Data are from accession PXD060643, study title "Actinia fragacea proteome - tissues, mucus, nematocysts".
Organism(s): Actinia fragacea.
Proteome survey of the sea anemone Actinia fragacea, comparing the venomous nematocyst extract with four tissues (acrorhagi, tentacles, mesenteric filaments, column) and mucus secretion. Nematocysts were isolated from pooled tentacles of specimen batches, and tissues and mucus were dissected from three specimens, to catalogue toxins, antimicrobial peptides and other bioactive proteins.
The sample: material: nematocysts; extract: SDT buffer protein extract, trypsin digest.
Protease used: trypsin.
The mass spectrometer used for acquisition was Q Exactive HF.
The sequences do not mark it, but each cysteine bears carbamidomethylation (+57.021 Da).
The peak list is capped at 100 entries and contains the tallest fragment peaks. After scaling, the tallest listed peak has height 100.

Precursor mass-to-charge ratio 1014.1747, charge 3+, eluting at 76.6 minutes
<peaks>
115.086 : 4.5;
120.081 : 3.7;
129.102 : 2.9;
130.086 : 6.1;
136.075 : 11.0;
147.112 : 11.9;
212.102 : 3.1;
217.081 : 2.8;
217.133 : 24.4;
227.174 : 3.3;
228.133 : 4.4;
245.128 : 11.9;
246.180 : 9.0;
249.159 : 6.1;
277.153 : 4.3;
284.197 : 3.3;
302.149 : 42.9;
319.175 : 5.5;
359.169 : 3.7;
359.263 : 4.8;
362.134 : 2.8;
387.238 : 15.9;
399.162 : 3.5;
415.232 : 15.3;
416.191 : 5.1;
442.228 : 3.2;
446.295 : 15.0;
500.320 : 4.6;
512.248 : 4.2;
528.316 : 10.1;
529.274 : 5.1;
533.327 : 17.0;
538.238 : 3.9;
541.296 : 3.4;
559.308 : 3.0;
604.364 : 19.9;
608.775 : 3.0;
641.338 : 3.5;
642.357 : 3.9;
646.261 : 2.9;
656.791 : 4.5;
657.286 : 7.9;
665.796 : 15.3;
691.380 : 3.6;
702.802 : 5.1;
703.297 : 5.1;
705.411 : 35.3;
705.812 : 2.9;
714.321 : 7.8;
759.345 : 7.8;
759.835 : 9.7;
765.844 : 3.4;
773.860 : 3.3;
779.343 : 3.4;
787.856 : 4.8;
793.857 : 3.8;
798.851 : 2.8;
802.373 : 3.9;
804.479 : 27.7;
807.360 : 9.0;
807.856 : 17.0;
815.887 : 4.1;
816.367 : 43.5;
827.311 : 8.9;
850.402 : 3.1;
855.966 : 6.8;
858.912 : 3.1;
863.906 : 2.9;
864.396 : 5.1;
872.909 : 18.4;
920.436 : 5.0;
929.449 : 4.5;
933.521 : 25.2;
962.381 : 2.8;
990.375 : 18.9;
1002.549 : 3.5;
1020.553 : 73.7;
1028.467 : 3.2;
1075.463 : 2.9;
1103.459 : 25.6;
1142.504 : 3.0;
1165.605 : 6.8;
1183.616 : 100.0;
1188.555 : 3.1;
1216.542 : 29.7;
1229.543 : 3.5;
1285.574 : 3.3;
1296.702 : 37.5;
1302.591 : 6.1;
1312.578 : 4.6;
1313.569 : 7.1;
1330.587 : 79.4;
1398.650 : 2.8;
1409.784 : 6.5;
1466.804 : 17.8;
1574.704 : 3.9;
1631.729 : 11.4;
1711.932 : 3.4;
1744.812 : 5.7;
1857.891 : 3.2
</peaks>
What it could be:
* TSNEEEHYLLNPFGLLYSEVTASSLVK	99%
Formula: C137H210N32O46 | Theoretical neutral mass: 3039.5077 Da | Precursor error: -1.8 ppm | Explained intensity: 86% | Cleavages seen: 20 of 26 | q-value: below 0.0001 | Neutral mass: 3039.502 Da | Residues the ladder does not order: T1-H7
Assignments:
147.11,y1
246.18,y2
359.26,y3
446.30,y4
533.33,y5
604.36,y6
705.41,y7
804.48,y8
933.52,y9
1020.55,y10
1183.62,y11
1296.70,y12
1409.78,y13
1466.80,y14
855.97,y16++
827.31,b7
990.38,b8
1103.46,b9
1216.54,b10
608.78,b10++
1330.59,b11
665.80,b11++
714.32,b12++
1574.70,b13
787.86,b13++
1631.73,b14
816.37,b14++
1744.81,b15
872.91,b15++
1857.89,b16
929.45,b16++
129.10,y1-H2O
130.09,y1-NH3
1002.55,y10-H2O
1165.61,y11-H2O
1312.58,b11-H2O
1313.57,b11-NH3
656.79,b11-H2O++
657.29,b11-NH3++
705.81,b12-NH3++
779.34,b13-NH3++
807.36,b14-H2O++
807.86,b14-NH3++
863.91,b15-H2O++
864.40,b15-NH3++
962.38,a8
1075.46,a9
1188.56,a10
1302.59,a11
212.10,internal-NP
217.08,internal-SE
217.13,internal-PF-CO
227.17,internal-LL
228.13,internal-LN
245.13,internal-PF
249.16,internal-YL-CO
277.15,internal-YL
284.20,internal-GLL
302.15,internal-PFG
359.17,internal-NPF
415.23,internal-PFGL
416.19,internal-NPFG
528.32,internal-PFGLL
691.38,internal-PFGLLY
120.08,immonium F
136.08,immonium Y